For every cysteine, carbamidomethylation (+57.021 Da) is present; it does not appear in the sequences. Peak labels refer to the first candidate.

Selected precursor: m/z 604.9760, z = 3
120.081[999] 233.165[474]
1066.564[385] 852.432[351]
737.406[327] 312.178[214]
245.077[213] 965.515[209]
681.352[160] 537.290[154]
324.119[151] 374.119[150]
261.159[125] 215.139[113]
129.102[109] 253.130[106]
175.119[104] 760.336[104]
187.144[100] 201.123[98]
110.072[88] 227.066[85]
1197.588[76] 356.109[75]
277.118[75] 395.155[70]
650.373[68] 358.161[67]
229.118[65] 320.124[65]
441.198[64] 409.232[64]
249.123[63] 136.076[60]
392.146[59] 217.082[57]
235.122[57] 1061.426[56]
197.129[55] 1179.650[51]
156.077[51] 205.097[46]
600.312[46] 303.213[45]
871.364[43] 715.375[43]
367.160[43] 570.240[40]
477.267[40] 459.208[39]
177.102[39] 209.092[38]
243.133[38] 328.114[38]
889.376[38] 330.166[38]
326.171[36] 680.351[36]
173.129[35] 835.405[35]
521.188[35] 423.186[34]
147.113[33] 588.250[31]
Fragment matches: 156.077 is y1; 253.130 is y2; 409.232 is y3; 537.290 is y4; 650.373 is y5; 737.406 is y6; 852.432 is y7; 965.515 is y8; 1066.564 is y9; 1179.650 is y10; 261.159 is b2; 835.405 is y7-NH3; 233.165 is a2; 173.129 is int. SL-CO; 187.144 is int. IT-CO; 197.129 is int. IT-H2O; 201.123 is int. SL; 215.139 is int. IT; 217.082 is int. ED-CO; 227.066 is int. ED-H2O; 229.118 is int. LD; 243.133 is int. EI; 245.077 is int. ED; 249.123 is int. FE-CO; 277.118 is int. FE; 330.166 is int. TLD; 356.109 is int. EDE-H2O; 358.161 is int. DEI; 374.119 is int. EDE; 392.146 is int. FED; 459.208 is int. DEIT; 521.188 is int. FEDE; 110.072 is Imm-H; 120.081 is Imm-F
Proposed peptide: LFEDEITLDSLQRPH
Est. probability: 0.99
Formula: C80H125N21O27 | Precursor error: +0.4 ppm | Share of listed intensity explained: 72% | Bonds covered: 11 of 14 | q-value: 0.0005

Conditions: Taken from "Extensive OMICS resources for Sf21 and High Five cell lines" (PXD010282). Species listed for the study: Spodoptera frugiperda and Trichoplusia ni. The sample: strain: Sf21; material: cells; extract: tryptic peptides, high pH reversed-phase prefractionated; method: MaxQuant Andromeda peak list, HCD FTMS. The digesting enzyme was trypsin. Note that fragments of known charge are reported as if singly charged.